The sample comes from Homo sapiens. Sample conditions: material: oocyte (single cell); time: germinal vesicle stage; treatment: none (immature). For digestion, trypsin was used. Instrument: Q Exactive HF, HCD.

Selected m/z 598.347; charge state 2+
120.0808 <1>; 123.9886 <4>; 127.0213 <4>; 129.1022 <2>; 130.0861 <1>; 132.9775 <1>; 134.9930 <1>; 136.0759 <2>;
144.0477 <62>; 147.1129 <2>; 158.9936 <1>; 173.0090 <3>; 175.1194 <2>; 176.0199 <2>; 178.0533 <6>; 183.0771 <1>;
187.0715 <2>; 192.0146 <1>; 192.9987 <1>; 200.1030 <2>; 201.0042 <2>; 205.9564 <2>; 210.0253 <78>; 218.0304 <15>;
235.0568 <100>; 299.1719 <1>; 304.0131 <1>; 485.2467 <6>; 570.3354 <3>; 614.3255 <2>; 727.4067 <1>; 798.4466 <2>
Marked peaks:
175.1194  y1 +R
614.3255  y6
727.4067  y7 +L
798.4466  y8 +A
299.1719  b3 +AIN
Proposed sequence: AINVALGAPVDR (probable)
Formula: C52H90N16O16
Calculated monoisotopic mass: 1194.6721 Da
Explained intensity: 3%
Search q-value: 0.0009
Taxon: Homo sapiens
Stretches of unproven order: A1-N3, G7-D11